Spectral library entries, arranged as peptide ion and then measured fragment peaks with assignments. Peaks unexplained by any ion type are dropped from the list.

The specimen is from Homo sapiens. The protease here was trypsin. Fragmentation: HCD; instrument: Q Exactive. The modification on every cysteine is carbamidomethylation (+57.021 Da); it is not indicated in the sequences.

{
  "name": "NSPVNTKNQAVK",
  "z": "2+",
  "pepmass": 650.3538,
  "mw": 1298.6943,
  "peaks": {"129.1020": [1213, "y1-H2O"],"130.0861": [812, "y1-NH3"],"147.1125": [1793, "y1"],"169.1333": [1495, "int. PV-CO"],"174.0871": [1921, "a2"],"197.1282": [904, "int. PV"],"202.0819": [1587, "b2"],"246.1809": [765, "y2"],"281.1241": [423, "b3-H2O"],"299.1342": [657, "b3"],"311.1708": [661, "int. PVN"],"317.2176": [418, "y3"],"451.7556": [944, "y8++"],"501.2896": [674, "y9++"],"540.8103": [612, "y10-H2O++"],"541.3043": [1254, "y10-NH3++"],"549.8154": [9999, "y10++"],"559.3190": [886, "y5"],"584.8218": [326, "y11-NH3++"],"593.3312": [1505, "y11++"],"641.3478": [1014, "prec-H2O++"],"641.8419": [1578, "prec-NH3++"],"687.4128": [954, "y6"],"788.4592": [1329, "y7"],"885.4770": [788, "y8-NH3"],"902.5027": [3879, "y8"],"1001.5710": [1117, "y9"],"1054.5238": [391, "b10"],"1081.5962": [445, "y10-NH3"],"1098.6234": [3264, "y10"]}
}
Estimated confidence: confident, 99%